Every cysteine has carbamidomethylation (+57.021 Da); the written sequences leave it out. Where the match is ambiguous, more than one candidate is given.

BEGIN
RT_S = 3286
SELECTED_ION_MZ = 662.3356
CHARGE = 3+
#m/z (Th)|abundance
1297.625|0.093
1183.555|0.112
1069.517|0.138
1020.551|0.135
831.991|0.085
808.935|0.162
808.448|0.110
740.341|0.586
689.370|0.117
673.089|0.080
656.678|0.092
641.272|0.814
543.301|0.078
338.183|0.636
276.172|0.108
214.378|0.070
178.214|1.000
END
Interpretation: FKQEGVLNSK(gg)VGMDYR (0.90)
PTMs: a diglycine remnant of ubiquitin on K10; Molecular formula: C86H137N25O27S; Monoisotopic mass: 1983.9836 Da; Precursor mass error: +0.7 ppm; Backbone bonds with an ion: 7 of 15; Protein's organism: Homo sapiens; Measured neutral mass: 1983.985 Da
Marked peaks: 276.17 (b2), 338.18 (y2), 641.27 (y5), 689.37 (b6), 740.34 (y6), 1069.52 (y8), 1183.56 (y9)

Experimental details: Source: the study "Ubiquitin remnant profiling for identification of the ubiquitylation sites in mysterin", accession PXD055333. Species of origin: Homo sapiens. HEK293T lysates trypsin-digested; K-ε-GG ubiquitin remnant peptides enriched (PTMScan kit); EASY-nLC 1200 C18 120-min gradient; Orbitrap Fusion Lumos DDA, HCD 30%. The peptides come from proteins digested with trypsin. Instrument and fragmentation method: Orbitrap Fusion Lumos, HCD.